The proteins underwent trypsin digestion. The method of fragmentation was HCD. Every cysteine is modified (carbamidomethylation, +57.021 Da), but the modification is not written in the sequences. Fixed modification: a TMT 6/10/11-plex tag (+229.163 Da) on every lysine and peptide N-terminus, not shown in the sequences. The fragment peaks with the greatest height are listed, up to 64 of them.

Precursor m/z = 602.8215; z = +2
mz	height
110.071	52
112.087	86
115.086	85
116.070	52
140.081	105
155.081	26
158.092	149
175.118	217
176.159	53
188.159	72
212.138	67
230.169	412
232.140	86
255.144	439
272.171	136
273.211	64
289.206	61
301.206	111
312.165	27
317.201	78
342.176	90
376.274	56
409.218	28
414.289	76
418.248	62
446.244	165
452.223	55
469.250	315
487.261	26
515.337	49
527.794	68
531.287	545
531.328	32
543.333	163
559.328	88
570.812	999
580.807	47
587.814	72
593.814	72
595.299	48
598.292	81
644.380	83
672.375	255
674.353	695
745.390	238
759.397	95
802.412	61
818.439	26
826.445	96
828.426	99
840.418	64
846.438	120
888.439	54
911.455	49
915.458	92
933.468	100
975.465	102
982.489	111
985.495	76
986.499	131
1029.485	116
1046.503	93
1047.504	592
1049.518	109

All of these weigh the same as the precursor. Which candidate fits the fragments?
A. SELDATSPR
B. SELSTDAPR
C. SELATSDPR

A, SELDATSPR. Ion matches (b and y): 12 for A, 8 for B and 9 for C.

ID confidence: 99%
Peak annotations:
| m/z | ion |
|---|---|
| 175.12 | y1 |
| 272.17 | y2 |
| 531.29 | y5 |
| 759.40 | y7 |
| 888.44 | y8 |
| 317.20 | b1 |
| 446.24 | b2 |
| 559.33 | b3 |
| 674.35 | b4 |
| 745.39 | b5 |
| 846.44 | b6 |
| 933.47 | b7 |
| 158.09 | y1-NH3 |
| 255.14 | y2-NH3 |
| 342.18 | y3-NH3 |
| 828.43 | b6-H2O |
| 915.46 | b7-H2O |
| 289.21 | a1 |
| 418.25 | a2 |
| 531.33 | a3 |
| 818.44 | a6 |
| 593.81 | prec-H2O^2 |
| 112.09 | immonium R-NH3 |
| 230.17 | intact tag |